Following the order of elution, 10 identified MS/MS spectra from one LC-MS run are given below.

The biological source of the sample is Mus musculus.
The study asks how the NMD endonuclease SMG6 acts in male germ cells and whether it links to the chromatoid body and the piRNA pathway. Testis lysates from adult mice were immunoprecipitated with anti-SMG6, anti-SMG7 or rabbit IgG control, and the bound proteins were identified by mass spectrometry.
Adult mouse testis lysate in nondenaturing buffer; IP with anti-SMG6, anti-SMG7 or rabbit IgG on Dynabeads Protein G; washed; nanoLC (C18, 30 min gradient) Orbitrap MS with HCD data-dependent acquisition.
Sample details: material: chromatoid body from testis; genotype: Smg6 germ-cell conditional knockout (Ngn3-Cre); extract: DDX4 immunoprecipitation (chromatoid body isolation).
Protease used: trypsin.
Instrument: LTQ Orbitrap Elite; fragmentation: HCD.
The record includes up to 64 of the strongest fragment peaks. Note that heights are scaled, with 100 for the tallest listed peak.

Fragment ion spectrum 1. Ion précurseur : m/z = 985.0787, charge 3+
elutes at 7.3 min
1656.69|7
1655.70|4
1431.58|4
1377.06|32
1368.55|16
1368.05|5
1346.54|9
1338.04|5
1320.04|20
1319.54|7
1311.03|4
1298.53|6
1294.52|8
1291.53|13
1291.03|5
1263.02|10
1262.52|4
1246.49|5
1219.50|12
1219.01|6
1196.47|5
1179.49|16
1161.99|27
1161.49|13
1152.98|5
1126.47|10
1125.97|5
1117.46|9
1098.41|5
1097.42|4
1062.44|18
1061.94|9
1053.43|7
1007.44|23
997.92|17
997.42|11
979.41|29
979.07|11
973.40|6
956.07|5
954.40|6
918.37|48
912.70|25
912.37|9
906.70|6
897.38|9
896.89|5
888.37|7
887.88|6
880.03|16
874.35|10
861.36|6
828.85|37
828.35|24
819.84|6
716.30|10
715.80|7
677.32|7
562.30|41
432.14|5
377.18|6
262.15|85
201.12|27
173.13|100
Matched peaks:
mz,ion
173.13,a2
201.12,b2
262.15,y2
377.18,y3
562.30,y5
677.32,y6
716.30,y13^2
819.84,y15-H2O^2
828.85,y15^2
887.88,b17^2
888.37,y16-H2O^2
897.38,y16^2
918.37,y26^3
954.40,y17^2
956.07,y27^3
979.07,prec-H2O^3
979.41,prec-NH3^3
997.92,y18^2
1007.44,y9
1053.43,y19-H2O^2
1062.44,y19^2
1117.46,y20-H2O^2
1126.47,y20^2
1152.98,y21-H2O^2
1161.49,y11-H2O
1161.99,y21^2
1179.49,y11
1196.47,b23^2
1219.50,y22^2
1263.02,y23^2
1291.53,y24^2
1294.52,y12
1311.03,y25-H2O^2
1320.04,y25^2
1338.04,b26-NH3^2
1346.54,b26^2
1368.05,y26-H2O^2
1368.55,y26-NH3^2
1377.06,y26^2
1431.58,y13
1656.69,y15
Leading candidate: SLNGGSDAQESNHPQHN(+0.98)GDSNEDGKDSR (0.99)
Mods: deamidation on N17
Chemical formula: C113H173N41O53
Error: +1.4 ppm
Explained intensity: 79%
Source protein: PC4 and SFRS1-interacting protein (Psip1, Q99JF8)
Species: Mus musculus
Precursor neutral mass: 2952.214 Da

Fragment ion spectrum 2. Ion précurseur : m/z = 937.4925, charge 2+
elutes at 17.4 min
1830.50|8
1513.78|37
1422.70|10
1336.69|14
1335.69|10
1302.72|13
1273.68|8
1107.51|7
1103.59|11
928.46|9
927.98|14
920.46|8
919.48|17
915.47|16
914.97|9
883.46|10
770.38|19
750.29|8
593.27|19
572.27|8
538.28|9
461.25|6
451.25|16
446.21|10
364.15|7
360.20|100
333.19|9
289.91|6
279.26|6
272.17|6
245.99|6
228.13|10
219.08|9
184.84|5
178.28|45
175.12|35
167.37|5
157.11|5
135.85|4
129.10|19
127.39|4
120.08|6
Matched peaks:
mz,ion
120.08,F immonium
157.11,y1-H2O
175.12,y1
228.13,QV internal
360.20,y3
451.25,b3
538.28,b4
572.27,y5
770.38,y7
883.46,y8
927.98,prec-H2O^2
928.46,prec-NH3^2
1103.59,b9
1335.69,y12
1336.69,y12 iso1
1513.78,b13
Leading candidate: FFRSPQQVLPTPDGQR as its M+1 isotope (0.90)
Mods: none
Chemical formula: C84H129N25O24
Explained intensity: 54%
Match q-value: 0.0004
Source protein: NADPH:adrenodoxin oxidoreductase, mitochondrial (Fdxr, Q61578)
Species: Mus musculus
Precursor neutral mass: 1872.970 Da (M+1 peak)

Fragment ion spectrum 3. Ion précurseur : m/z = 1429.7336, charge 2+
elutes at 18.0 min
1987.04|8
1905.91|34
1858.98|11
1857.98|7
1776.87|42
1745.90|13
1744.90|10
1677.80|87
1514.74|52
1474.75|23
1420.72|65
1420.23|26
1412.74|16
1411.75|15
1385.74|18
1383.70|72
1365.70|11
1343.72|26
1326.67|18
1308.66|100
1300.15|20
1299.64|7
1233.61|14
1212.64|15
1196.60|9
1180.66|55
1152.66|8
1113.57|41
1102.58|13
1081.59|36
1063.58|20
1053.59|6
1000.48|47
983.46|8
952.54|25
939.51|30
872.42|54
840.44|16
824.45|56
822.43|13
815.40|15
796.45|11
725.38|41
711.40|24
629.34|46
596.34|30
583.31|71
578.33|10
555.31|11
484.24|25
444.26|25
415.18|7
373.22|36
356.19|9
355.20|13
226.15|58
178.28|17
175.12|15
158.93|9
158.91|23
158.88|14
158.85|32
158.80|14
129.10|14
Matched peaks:
mz,ion
175.12,y1
226.15,PK internal
355.20,PKE internal
356.19,y3-NH3
373.22,y3
444.26,y4
484.24,PKEE internal
578.33,b6-H2O
583.31,PKEEV internal
596.34,b6
629.34,y6
711.40,PKEEVK internal
725.38,b7
796.45,a8
815.40,y8
824.45,b8
872.42,y9
952.54,b9
1000.48,y10
1053.59,a10
1063.58,b10-H2O
1081.59,b10
1113.57,y11
1152.66,a11
1180.66,b11
1212.64,y12
1300.15,y24-NH3^2
1308.66,y24^2
1326.67,y13
1343.72,b12
1383.70,y14
1420.23,prec-H2O^2
1420.72,prec-NH3^2
1474.75,b13
1514.74,y15
1677.80,y16
1744.90,b16
1745.90,b16 iso1
1776.87,y17
1857.98,b17
1858.98,b17 iso1
1905.91,y18
Leading candidate: AGIPKEEVKEVYMGNVIQGGEGQAPTR as its M+1 isotope (0.99)
Mods: none
Chemical formula: C123H201N35O41S
Explained intensity: 81%
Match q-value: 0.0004
Source protein: Acetyl-CoA acetyltransferase, mitochondrial (Acat1, Q8QZT1)
Species: Mus musculus
Precursor neutral mass: 2857.453 Da (M+1 peak)

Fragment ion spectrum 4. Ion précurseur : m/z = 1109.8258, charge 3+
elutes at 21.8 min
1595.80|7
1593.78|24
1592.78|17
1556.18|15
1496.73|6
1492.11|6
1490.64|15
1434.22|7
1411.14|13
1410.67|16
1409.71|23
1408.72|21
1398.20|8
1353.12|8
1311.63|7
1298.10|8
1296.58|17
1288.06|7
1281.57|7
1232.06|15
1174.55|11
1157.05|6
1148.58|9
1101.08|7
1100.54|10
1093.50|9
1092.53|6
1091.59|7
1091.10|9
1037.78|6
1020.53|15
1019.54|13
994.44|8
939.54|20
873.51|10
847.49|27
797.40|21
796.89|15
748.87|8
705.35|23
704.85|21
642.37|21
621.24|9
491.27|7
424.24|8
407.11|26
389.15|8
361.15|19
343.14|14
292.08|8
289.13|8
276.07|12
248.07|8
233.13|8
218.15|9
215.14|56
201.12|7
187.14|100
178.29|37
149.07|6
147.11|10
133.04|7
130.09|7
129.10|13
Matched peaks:
mz,ion
129.10,y1-H2O
130.09,y1-NH3
133.04,C(cam) immonium
147.11,y1
187.14,a2
201.12,y2-NH3
215.14,b2
218.15,y2
389.15,C(+57.02)DI internal
407.11,MC(+57.02)D internal
424.24,y7^2
491.27,y4
621.24,b5
704.85,y12^2
705.35,y12^2 iso1
796.89,y14^2
797.40,y14^2 iso1
847.49,y7
1019.54,y9
1020.53,y9 iso1
1148.58,y10
1311.63,y11
1408.72,y12
1592.78,y14
1593.78,y14 iso1
Leading candidate: TLMC(+57.02)DIEDYC(+57.02)KSSEPSPYEGDTRVC(+57.02)LAK as its M+3 isotope (0.90)
Mods: carbamidomethylation on C4, carbamidomethylation on C10 and carbamidomethylation on C25
Chemical formula: C138H218N36O51S4
Explained intensity: 52%
Source protein: Tudor domain-containing protein 6 (Tdrd6, P61407)
Species: Mus musculus
Precursor neutral mass: 3326.456 Da (M+3 peak)

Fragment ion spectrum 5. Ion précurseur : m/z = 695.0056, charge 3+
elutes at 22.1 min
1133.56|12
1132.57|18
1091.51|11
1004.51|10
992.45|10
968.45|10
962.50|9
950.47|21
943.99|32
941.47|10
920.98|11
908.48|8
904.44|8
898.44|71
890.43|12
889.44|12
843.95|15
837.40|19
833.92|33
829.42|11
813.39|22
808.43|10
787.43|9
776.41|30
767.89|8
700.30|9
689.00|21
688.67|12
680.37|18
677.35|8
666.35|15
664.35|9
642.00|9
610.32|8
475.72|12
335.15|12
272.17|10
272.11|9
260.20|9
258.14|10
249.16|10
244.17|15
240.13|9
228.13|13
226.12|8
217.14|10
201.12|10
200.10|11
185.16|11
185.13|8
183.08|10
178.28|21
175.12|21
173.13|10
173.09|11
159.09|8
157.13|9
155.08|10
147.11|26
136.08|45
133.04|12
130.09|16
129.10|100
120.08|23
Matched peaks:
mz,ion
129.10,y1-H2O
130.09,y1-NH3
133.04,C(cam) immonium
136.08,Y immonium
147.11,y1
173.09,a2
183.08,b2-H2O
258.14,y2-H2O
475.72,y7^2
688.67,prec-H2O^3
689.00,prec-NH3^3
700.30,y5
813.39,y6
890.43,b8
904.44,y14-NH3^2
941.47,y15^2
968.45,b16^2
1132.57,b10
Leading candidate: EAGLYREALEHLC(+57.02)TYEK as its M+1 isotope (0.90)
Mods: carbamidomethylation on C13
Chemical formula: C91H140N24O30S
Explained intensity: 36%
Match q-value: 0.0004
Source protein: N-alpha-acetyltransferase 15, NatA auxiliary subunit (Naa15, Q80UM3)
Species: Mus musculus
Precursor neutral mass: 2081.995 Da (M+1 peak)

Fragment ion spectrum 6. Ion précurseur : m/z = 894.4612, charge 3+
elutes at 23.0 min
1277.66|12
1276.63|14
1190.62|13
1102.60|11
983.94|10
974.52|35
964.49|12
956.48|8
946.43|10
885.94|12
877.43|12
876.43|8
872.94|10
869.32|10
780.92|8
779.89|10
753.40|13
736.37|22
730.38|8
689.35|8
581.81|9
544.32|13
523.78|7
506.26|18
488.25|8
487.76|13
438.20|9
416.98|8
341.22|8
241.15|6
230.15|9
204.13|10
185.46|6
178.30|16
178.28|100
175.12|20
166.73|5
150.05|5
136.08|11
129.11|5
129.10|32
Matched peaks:
mz,ion
175.12,y1
438.20,PPDQ internal
487.76,y8^2
544.32,y5
689.35,y13^2
736.37,b6-NH3
753.40,b6
964.49,y18^2
974.52,y8
1102.60,y10
1190.62,b10
1276.63,y12
Leading candidate: QLLHNFPPDQLTSSGAPFWSGPKR as its M+1 isotope (0.90)
Mods: none
Chemical formula: C123H182N34O34
Explained intensity: 33%
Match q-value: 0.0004
Source protein: Ubiquitin-like modifier-activating enzyme 1 (Uba1, Q02053)
Species: Mus musculus
Precursor neutral mass: 2680.362 Da (M+1 peak)

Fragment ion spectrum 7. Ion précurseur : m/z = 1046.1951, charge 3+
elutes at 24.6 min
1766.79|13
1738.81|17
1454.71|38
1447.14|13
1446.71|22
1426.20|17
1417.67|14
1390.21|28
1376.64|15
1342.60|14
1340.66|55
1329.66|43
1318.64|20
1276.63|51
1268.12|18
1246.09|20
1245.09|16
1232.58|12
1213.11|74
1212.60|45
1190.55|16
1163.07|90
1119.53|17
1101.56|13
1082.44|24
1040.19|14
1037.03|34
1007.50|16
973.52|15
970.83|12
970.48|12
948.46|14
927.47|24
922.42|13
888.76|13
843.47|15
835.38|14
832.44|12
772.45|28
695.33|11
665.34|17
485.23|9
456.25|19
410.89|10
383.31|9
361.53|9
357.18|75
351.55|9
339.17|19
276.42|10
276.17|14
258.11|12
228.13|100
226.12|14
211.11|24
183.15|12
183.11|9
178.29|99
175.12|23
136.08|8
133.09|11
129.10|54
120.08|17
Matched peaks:
mz,ion
120.08,F immonium
175.12,y1
211.11,b2-NH3
228.13,b2
258.11,QE internal
339.17,b3-H2O
357.18,b3
456.25,b4
485.23,QEVQ internal
695.33,b6-NH3
835.38,y7
922.42,y8
1040.19,prec-NH3^3
1082.44,y9
1163.07,y19^2
1212.60,y20^2
1213.11,y20^2 iso1
1268.12,y21-NH3^2
1276.63,y21^2
1340.66,y22^2
1342.60,y11
1390.21,y23^2
1454.71,y24^2
1738.81,y14
Leading candidate: VQEVQQVSTNKRPLWFIC(+57.02)SGMGTQWR as its M+1 isotope (0.90)
Mods: carbamidomethylation on C18
Chemical formula: C138H215N41O39S2
Explained intensity: 52%
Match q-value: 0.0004
Source protein: Fatty acid synthase (Fasn, P19096)
Species: Mus musculus
Precursor neutral mass: 3135.563 Da (M+1 peak)

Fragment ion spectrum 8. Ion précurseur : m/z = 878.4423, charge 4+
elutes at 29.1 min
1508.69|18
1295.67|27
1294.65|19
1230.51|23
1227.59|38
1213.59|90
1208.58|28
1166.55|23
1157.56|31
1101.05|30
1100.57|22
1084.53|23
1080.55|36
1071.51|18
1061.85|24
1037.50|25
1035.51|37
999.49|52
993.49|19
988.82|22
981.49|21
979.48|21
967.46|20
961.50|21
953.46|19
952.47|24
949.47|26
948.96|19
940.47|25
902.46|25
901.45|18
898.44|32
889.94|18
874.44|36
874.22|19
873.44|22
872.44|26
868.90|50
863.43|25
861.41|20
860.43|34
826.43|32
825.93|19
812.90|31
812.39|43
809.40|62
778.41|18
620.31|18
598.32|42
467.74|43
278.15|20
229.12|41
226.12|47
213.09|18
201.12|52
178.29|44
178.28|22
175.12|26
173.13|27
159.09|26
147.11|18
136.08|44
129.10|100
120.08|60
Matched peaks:
mz,ion
120.08,F immonium
175.12,y1
201.12,a2
229.12,b2
778.41,y7
812.39,y14^2
889.94,y16-NH3^2
898.44,y16^2
948.96,y17^2
949.47,y17^2 iso1
999.49,y18^2
1080.55,b10
1157.56,y21-NH3^2
1227.59,b23-H2O^2
1294.65,b12
Leading candidate: DLLNGVKPQDVDFATTATPTQMKEMFQSAGIR as its M+1 isotope (0.90)
Mods: none
Chemical formula: C152H245N41O50S2
Explained intensity: 26%
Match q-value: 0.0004
Source protein: CCA tRNA nucleotidyltransferase 1, mitochondrial (Trnt1, Q8K1J6)
Species: Mus musculus
Precursor neutral mass: 3509.740 Da (M+1 peak)

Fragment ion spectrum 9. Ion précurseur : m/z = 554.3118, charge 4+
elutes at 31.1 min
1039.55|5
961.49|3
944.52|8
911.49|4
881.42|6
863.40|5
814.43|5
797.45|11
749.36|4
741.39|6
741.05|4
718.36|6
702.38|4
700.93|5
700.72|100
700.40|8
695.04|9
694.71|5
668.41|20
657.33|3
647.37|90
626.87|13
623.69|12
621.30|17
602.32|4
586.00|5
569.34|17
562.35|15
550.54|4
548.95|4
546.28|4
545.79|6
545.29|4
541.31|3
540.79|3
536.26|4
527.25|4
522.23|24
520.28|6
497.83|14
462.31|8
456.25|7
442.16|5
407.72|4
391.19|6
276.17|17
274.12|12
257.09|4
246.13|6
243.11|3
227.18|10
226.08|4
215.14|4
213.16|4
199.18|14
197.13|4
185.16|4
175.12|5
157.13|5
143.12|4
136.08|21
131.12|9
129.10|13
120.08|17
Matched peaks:
mz,ion
120.08,F immonium
175.12,y1
185.16,VL-CO internal
199.18,LL-CO internal
213.16,VL internal
227.18,LL internal
246.13,a2
274.12,b2
407.72,b7^2
462.31,y8^2
497.83,y9^2
562.35,y10^2
586.00,y15^3
623.69,y16^3
626.87,y11^2
647.37,y17^3
700.40,y12^2
700.72,y18^3
814.43,b7
961.49,b8
Leading candidate: IC(+57.02)AIREAFEEAGVLLLRPR as its M+1 isotope (0.99)
Mods: carbamidomethylation on C2
Chemical formula: C98H165N29O27S
Explained intensity: 53%
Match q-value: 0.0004
Source protein: Acyl-coenzyme A diphosphatase NUDT19 (Nudt19, P11930)
Species: Mus musculus
Precursor neutral mass: 2213.218 Da (M+1 peak)

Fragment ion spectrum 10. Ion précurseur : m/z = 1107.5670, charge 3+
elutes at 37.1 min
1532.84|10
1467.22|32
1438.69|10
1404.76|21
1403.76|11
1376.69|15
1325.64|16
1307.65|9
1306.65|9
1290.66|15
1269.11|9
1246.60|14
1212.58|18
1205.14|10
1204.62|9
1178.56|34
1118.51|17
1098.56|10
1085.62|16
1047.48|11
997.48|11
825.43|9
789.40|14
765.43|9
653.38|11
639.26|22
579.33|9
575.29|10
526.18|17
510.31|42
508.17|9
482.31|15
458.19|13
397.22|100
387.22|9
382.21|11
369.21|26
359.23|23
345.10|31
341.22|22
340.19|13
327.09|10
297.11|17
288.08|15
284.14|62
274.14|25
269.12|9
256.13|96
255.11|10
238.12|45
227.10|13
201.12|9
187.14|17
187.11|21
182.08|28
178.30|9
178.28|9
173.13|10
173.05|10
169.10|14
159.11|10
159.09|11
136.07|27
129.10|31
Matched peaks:
mz,ion
136.07,Y immonium
159.09,W immonium
159.11,a2
169.10,b2-H2O
182.08,y1
187.11,b2
256.13,b3-H2O
274.14,b3
288.08,DGD internal
297.11,y2
340.19,PEL internal
345.10,GDGD internal
359.23,a4
369.21,b4-H2O
387.22,b4
397.22,LPW internal
508.17,y5-H2O
510.31,LPWL internal
526.18,y5
575.29,PYWK internal
639.26,y6
765.43,b7-H2O
1178.56,y11
1212.58,y21^2
1269.11,y22^2
1306.65,y12
1307.65,y12 iso1
1467.22,y25^2
Leading candidate: VSSLPWLLPYWKDVEEAKPELSLLGDGDY as its M+1 isotope (0.90)
Mods: none
Chemical formula: C156H231N33O47
Explained intensity: 56%
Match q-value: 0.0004
Source protein: Isoamyl acetate-hydrolyzing esterase 1 homolog (Iah1, Q9DB29)
Species: Mus musculus
Precursor neutral mass: 3319.679 Da (M+1 peak)